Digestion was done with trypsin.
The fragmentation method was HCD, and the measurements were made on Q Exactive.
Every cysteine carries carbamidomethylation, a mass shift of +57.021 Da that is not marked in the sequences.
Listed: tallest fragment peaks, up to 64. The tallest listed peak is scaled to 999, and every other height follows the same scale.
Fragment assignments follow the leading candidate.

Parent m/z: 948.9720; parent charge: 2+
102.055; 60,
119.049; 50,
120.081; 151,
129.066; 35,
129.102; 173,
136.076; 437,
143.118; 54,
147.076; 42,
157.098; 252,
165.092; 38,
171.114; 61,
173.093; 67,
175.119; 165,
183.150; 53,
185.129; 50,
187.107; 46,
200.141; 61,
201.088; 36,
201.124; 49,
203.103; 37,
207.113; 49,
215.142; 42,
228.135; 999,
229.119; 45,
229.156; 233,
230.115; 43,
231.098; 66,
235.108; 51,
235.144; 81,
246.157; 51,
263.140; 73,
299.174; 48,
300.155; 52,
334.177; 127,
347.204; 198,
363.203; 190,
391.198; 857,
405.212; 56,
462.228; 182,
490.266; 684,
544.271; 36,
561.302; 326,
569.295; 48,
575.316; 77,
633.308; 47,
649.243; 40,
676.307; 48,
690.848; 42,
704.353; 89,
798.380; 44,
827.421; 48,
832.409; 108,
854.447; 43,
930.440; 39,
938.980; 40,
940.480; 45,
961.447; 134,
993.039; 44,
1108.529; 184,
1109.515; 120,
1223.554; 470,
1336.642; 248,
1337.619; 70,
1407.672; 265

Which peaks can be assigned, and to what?
175.119 (y1 +R), 246.157 (y2 +A), 347.204 (y3 +T), 462.228 (y4 +D), 575.316 (y5 +L), 704.353 (y6 +E), 832.409 (y7 +Q), 961.447 (y8 +E), 1108.529 (y9 +F), 1223.554 (y10 +D), 1336.642 (y11 +I), 1407.672 (y12 +A), 157.098 (b1 +(carb)-L), 228.135 (b2 +A), 391.198 (b3 +Y), 490.266 (b4 +V), 561.302 (b5 +A), 129.102 (a1), 200.141 (a2), 363.203 (a3), 143.118 (int VA-CO), 171.114 (int VA), 173.093 (int TA), 185.129 (int AI), 201.124 (int ID-CO), 207.113 (int AY-CO), 229.119 (int ID), 235.108 (int AY), 235.144 (int YV-CO), 263.140 (int YV), 300.155 (int AID), 334.177 (int AYV), 405.212 (int AYVA), 102.055 (imm. E), 120.081 (imm. F), 136.076 (imm. Y)

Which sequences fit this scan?
1) (carb)-LAYVAIDFEQELDTAR	strong

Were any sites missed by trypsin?
Zero.

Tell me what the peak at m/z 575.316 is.
Peak m/z 575.316 -> y5: the last 5 residues (LDTAR), charge 1+.

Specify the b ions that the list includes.
b1, b2, b3, b4 and b5.

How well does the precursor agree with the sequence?
Using the theoretical m/z of 948.9705, one obtains an error of +1.5 ppm.